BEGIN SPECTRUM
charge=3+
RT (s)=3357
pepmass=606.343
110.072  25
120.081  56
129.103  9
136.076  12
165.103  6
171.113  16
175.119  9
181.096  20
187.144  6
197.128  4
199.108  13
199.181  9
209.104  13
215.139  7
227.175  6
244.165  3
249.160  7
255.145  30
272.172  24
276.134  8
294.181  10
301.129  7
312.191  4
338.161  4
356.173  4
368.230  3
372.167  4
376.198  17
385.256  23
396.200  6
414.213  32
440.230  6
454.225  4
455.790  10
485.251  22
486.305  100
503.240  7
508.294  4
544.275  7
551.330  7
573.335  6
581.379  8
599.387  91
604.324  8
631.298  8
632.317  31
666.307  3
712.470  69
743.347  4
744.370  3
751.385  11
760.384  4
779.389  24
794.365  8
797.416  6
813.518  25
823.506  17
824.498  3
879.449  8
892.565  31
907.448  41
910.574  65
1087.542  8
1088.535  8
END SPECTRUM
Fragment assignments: {"175.119": "y1 +R", "272.172": "y2 +P", "385.256": "y3 +L", "486.305": "y4 +T", "599.387": "y5 +L", "712.470": "y6 +L", "813.518": "y7 +T", "910.574": "y8 +P", "455.790": "y8(2+)", "454.225": "b7(2+)", "255.145": "y2-NH3", "368.230": "y3-NH3", "581.379": "y5-H2O", "892.565": "y8-H2O", "129.103": "a1", "171.113": "internal-PT-CO", "181.096": "internal-PT-H2O", "187.144": "internal-TL-CO", "197.128": "internal-TL-H2O", "199.108": "internal-PT", "199.181": "internal-LL-CO", "215.139": "internal-TL", "227.175": "internal-LL", "276.134": "internal-FQ", "294.181": "internal-PTL-H2O", "312.191": "internal-PTL", "120.081": "Imm-F"}
Proposed peptide: (carb)-LEMSKFQPTLLTLPR - good
Monoisotopic mass: 1815.9917 Da
Intensity explained: 63%
Cleavages seen: 8 of 14
Precursor neutral mass: 1816.007 Da
Residues the ladder does not order: L1-Q7

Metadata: Derived from Homo sapiens. The peptides come from proteins digested with trypsin. Fragmentation technique: HCD.